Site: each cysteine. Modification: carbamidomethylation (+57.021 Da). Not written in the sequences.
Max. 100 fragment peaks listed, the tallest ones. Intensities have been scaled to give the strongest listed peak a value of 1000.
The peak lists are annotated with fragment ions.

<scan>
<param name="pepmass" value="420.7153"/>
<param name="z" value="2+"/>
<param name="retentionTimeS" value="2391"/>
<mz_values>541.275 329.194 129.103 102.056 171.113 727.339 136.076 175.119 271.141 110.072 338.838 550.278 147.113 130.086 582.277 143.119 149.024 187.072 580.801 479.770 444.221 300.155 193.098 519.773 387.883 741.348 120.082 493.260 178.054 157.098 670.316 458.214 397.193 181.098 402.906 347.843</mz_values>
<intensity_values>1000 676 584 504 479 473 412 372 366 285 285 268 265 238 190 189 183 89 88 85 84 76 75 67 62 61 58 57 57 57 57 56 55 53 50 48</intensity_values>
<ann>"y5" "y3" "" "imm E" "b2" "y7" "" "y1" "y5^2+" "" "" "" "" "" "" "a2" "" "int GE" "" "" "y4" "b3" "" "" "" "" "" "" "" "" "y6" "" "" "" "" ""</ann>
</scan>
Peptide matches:
1) LGEPDGPR | 0.99
Mods: none
Monoisotopic mass: 839.4137 Da
Share of listed intensity explained: 55%
Cleavages seen: 6 of 7
Source protein: Obscurin (OBSCN, Q5VST9)
Location: 150-157
Organism: Homo sapiens
Residues the ladder does not order: G6-P7

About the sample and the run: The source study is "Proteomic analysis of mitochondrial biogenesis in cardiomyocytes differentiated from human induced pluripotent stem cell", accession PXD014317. Species listed for the study: Homo sapiens and Mus musculus. Conditions of this sample: material: iPSC-derived cardiomyocytes; time: day 39 of differentiation; extract: mitochondria-enriched protein extract. Cleaved with trypsin. Measured on Q Exactive.